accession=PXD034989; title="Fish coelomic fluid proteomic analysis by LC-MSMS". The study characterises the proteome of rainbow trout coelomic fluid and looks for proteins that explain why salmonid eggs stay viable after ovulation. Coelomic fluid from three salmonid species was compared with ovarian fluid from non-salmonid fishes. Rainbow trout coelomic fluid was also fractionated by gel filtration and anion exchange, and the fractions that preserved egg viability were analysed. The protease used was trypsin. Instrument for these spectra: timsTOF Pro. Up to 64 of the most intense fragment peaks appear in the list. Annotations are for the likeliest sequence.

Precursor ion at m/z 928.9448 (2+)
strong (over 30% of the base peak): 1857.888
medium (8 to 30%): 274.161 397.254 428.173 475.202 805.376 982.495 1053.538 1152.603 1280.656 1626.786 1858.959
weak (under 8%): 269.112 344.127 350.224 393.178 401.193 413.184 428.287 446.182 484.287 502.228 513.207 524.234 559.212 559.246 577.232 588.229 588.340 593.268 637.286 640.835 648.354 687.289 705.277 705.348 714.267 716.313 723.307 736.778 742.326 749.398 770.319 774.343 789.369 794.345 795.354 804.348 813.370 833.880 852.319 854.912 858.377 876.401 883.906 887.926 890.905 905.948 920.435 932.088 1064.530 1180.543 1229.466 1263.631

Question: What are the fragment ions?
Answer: [(397.254, "y3"), (484.287, "y4"), (982.495, "y8"), (1053.538, "y9"), (1152.603, "y10"), (1280.656, "y11"), (640.835, "y11^2+"), (1626.786, "y14"), (446.182, "b4"), (577.232, "b5"), (705.277, "b6"), (804.348, "b7"), (1263.631, "y11-NH3"), (805.376, "y14-NH3^2+"), (428.173, "b4-H2O"), (559.212, "b5-H2O"), (858.377, "b8-NH3"), (920.435, "precursor-NH3^2+")]

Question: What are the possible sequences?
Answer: TETNMQVASFTYSHIK
Confidence: high, 99%

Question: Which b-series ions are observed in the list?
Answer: b4, b5, b6 and b7.

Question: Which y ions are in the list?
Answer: y3, y4, y8, y9, y10, y11 and y14.

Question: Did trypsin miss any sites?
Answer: None.

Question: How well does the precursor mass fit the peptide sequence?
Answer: With a calculated m/z of 928.9460, the error comes to -1.3 ppm.